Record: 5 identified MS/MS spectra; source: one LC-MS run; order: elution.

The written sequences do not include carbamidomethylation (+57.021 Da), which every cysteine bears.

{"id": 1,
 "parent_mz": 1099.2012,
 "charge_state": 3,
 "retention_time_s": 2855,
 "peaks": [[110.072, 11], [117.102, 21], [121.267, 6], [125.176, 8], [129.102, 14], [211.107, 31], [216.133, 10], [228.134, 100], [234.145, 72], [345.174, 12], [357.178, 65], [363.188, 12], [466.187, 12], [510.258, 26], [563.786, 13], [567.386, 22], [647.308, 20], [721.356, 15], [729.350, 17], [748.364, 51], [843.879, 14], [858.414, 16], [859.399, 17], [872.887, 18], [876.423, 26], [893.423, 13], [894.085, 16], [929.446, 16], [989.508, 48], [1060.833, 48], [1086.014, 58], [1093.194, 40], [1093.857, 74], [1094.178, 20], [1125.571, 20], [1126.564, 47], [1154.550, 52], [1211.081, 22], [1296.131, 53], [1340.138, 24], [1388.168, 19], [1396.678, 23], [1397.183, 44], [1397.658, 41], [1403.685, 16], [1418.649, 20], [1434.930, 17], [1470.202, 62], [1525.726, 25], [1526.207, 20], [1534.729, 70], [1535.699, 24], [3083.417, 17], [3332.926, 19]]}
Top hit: VQEFNSGLLHWQLGGGDTTEHIQTHFESK
Est. probability: 0.99
Bonds covered: 17 of 28
Taxon: Homo sapiens
Residues whose order the peaks leave open: V1-Q2, N5-S6, G7-L8, W11-G14, G15-D17, T18-E20, S28-K29
Identified fragments: {"234.145": "y2", "363.188": "y3", "510.258": "y4", "647.308": "y5", "748.364": "y6", "876.423": "y7", "989.508": "y8", "1126.564": "y9", "563.786": "y9++", "729.350": "y12++", "843.879": "y15++", "1086.014": "y19++", "1154.550": "y20++", "1211.081": "y21++", "1296.131": "y23++", "1396.678": "y25++", "1470.202": "y26++", "1534.729": "y27++", "228.134": "b2", "357.178": "b3", "1125.571": "b10", "129.102": "y1-H2O", "216.133": "y2-H2O", "345.174": "y3-H2O", "859.399": "y7-NH3", "1388.168": "y25-NH3++", "1525.726": "y27-H2O++", "1526.207": "y27-NH3++", "211.107": "b2-NH3", "858.414": "b8-NH3", "1093.194": "precursor-H2O+++", "110.072": "imm H", "1397.183": "y25++ isotope"}

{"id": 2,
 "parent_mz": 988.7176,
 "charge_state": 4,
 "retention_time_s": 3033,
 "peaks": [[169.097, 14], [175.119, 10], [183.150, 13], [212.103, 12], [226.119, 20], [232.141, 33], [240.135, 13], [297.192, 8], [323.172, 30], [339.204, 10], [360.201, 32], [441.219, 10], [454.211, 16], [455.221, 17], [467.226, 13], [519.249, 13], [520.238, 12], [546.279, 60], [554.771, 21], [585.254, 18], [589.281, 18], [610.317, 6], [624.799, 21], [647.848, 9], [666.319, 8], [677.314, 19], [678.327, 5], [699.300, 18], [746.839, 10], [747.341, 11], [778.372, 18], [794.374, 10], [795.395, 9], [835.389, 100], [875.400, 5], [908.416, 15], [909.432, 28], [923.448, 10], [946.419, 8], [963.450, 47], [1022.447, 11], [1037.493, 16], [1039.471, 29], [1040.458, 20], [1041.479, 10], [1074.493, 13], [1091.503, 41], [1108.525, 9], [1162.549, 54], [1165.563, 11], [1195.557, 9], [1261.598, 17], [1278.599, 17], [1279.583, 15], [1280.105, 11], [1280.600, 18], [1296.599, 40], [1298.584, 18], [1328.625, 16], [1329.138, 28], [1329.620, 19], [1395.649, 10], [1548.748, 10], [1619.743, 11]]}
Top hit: VSAPPGTNAQQNMPPQMMGGPIQASAEVAQQGTMWQGR
Est. probability: 0.99
Bonds covered: 19 of 37
Taxon: Homo sapiens
Residues whose order the peaks leave open: V1-T7, N8-A9, Q11-N12, P15-Q23, S25-E27
Identified fragments: {"175.119": "y1", "232.141": "y2", "360.201": "y3", "546.279": "y4", "677.314": "y5", "778.372": "y6", "835.389": "y7", "963.450": "y8", "1091.503": "y9", "1162.549": "y10", "1261.598": "y11", "1548.748": "y14", "1619.743": "y15", "1280.105": "y24++", "1328.625": "y25++", "610.317": "b7", "795.395": "b9", "923.448": "b10", "1165.563": "b12", "1296.599": "b13", "946.419": "y8-NH3", "1074.493": "y9-NH3", "169.097": "b2-H2O", "240.135": "b3-H2O", "1278.599": "b13-H2O", "1279.583": "b13-NH3", "212.103": "int GGP", "226.119": "int PQ", "323.172": "int PPQ", "339.204": "int PIQ", "454.211": "int MPPQ", "467.226": "int PPGTN", "585.254": "int PPQMM", "1280.600": "y24++ isotope", "1329.138": "y25++ isotope"}

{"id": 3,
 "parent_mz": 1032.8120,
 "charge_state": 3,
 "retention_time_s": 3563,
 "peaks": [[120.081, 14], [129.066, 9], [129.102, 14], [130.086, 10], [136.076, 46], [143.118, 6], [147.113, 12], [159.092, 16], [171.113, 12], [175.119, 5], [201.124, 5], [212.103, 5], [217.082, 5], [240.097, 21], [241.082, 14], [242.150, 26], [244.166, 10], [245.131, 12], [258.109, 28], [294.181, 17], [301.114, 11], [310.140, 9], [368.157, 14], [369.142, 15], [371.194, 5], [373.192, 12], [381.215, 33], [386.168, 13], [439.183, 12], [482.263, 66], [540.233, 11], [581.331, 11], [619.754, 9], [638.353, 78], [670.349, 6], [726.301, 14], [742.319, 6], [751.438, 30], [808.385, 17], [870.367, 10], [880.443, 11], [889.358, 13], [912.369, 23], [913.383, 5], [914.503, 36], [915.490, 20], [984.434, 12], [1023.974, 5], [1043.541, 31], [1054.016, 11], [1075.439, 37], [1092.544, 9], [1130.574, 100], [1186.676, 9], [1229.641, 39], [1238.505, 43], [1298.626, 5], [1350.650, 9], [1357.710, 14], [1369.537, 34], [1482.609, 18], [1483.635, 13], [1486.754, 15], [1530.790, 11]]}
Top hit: WPPDETGEYYMLQEQVSEYLGVTSFK
Est. probability: 0.98
Bonds covered: 19 of 25
Taxon: Homo sapiens
Residues whose order the peaks leave open: W1-T6, G7-E8
Identified fragments: {"147.113": "y1", "294.181": "y2", "381.215": "y3", "482.263": "y4", "581.331": "y5", "638.353": "y6", "751.438": "y7", "914.503": "y8", "1043.541": "y9", "1130.574": "y10", "1229.641": "y11", "1357.710": "y12", "1486.754": "y13", "726.301": "b6", "912.369": "b8", "1075.439": "b9", "1238.505": "b10", "1369.537": "b11", "1482.609": "b12", "129.102": "y1-H2O", "130.086": "y1-NH3", "670.349": "y12-H2O++", "143.118": "int LG-CO", "171.113": "int LG", "201.124": "int VT", "217.082": "int SE", "240.097": "int QE-H2O", "242.150": "int LQ", "245.131": "int ML", "258.109": "int QE", "310.140": "int PPD", "368.157": "int QEQ-H2O", "371.194": "int LQE", "373.192": "int MLQ", "386.168": "int QEQ", "439.183": "int PPDE", "540.233": "int PPDET", "120.081": "imm F", "136.076": "imm Y", "159.092": "imm W"}

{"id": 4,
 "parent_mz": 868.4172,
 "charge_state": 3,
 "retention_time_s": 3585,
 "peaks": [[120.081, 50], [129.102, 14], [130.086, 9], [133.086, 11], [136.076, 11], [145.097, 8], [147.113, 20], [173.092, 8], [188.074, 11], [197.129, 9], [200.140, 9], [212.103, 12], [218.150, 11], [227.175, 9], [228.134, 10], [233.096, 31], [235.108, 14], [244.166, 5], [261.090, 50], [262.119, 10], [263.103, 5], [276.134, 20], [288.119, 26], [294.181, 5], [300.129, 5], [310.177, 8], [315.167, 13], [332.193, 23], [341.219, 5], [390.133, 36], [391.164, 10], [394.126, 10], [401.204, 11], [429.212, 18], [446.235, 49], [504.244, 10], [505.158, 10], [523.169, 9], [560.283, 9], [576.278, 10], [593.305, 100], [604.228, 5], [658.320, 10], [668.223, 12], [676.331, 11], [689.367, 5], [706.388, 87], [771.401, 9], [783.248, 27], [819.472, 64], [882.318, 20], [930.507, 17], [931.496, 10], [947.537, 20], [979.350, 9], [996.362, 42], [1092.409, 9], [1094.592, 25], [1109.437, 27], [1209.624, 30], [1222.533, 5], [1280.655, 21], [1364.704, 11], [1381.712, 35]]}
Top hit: MEEYDDVNLLTADFQLLFNNAK
Est. probability: 0.99
Bonds covered: 19 of 21
Taxon: Homo sapiens
Residues whose order the peaks leave open: M1-E2, Y4-D5
Identified fragments: {"147.113": "y1", "218.150": "y2", "332.193": "y3", "446.235": "y4", "593.305": "y5", "706.388": "y6", "819.472": "y7", "947.537": "y8", "1094.592": "y9", "1209.624": "y10", "1280.655": "y11", "1381.712": "y12", "261.090": "b2", "390.133": "b3", "668.223": "b5", "783.248": "b6", "882.318": "b7", "996.362": "b8", "1109.437": "b9", "1222.533": "b10", "129.102": "y1-H2O", "130.086": "y1-NH3", "200.140": "y2-H2O", "315.167": "y3-NH3", "429.212": "y4-NH3", "576.278": "y5-NH3", "689.367": "y6-NH3", "930.507": "y8-NH3", "1092.409": "b9-NH3", "233.096": "a2", "145.097": "int TA-CO", "173.092": "int TA", "227.175": "int LL", "228.134": "int NL", "235.108": "int DF-CO", "262.119": "int FN", "263.103": "int DF", "276.134": "int FQ", "288.119": "int TAD", "300.129": "int NNA", "341.219": "int NLL", "391.164": "int DFQ", "394.126": "int YDD", "401.204": "int LTAD", "504.244": "int DFQL", "523.169": "int EYDD", "120.081": "imm F", "136.076": "imm Y"}

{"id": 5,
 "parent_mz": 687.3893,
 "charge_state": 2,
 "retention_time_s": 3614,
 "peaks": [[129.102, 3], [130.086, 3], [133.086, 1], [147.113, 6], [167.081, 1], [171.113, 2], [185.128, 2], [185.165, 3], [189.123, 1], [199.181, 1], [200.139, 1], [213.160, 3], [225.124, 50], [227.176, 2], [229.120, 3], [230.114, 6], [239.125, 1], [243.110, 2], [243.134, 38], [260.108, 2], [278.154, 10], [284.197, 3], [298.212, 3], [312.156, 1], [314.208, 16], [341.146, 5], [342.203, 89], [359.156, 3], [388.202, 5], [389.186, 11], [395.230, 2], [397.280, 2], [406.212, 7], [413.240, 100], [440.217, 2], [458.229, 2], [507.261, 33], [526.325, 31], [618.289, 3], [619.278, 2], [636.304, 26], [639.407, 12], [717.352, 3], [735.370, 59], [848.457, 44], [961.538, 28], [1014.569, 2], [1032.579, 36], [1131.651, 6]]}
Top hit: [Acetyl]-SLVALLVETQMK
Est. probability: 0.99
Bonds covered: 10 of 11
Residues whose order the peaks leave open: S1-L2
Identified fragments: {"147.113": "y1", "278.154": "y2", "406.212": "y3", "507.261": "y4", "636.304": "y5", "735.370": "y6", "848.457": "y7", "961.538": "y8", "1032.579": "y9", "1131.651": "y10", "243.134": "b2", "342.203": "b3", "413.240": "b4", "526.325": "b5", "639.407": "b6", "129.102": "y1-H2O", "130.086": "y1-NH3", "388.202": "y3-H2O", "389.186": "y3-NH3", "618.289": "y5-H2O", "619.278": "y5-NH3", "717.352": "y6-H2O", "1014.569": "y9-H2O", "225.124": "b2-H2O", "395.230": "b4-H2O", "314.208": "a3", "171.113": "int VA", "185.128": "int AL", "185.165": "int LV-CO", "199.181": "int LL-CO", "213.160": "int LV", "227.176": "int LL", "229.120": "int VE", "230.114": "int TQ", "260.108": "int QM", "284.197": "int LVA", "298.212": "int ALL", "341.146": "int ETQ-H2O", "359.156": "int ETQ", "397.280": "int LVAL", "458.229": "int VETQ"}

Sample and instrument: Taxon: Homo sapiens. The enzyme used for digestion was trypsin. Fragmented by HCD.